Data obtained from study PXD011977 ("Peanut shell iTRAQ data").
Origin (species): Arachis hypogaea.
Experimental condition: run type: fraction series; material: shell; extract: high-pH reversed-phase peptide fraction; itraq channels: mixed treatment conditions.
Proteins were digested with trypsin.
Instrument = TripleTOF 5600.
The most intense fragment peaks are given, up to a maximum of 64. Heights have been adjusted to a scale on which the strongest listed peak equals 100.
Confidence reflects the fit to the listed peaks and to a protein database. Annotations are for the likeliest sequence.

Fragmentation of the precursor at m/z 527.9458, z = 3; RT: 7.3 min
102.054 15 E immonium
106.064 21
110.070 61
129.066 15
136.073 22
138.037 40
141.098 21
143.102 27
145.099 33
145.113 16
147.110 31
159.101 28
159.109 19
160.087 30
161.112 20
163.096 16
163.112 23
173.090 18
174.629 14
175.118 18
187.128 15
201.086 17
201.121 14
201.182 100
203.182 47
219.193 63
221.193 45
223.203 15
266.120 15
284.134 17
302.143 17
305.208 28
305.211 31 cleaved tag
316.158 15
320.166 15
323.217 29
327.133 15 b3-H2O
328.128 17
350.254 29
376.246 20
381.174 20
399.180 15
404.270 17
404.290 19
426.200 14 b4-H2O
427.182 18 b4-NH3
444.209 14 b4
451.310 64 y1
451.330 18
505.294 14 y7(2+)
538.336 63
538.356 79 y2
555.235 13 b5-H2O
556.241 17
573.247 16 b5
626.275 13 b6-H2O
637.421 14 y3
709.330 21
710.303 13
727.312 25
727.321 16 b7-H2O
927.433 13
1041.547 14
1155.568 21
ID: QESVEATAEVSK(itraq8) 80%
Precursor neutral mass: 1580.816 Da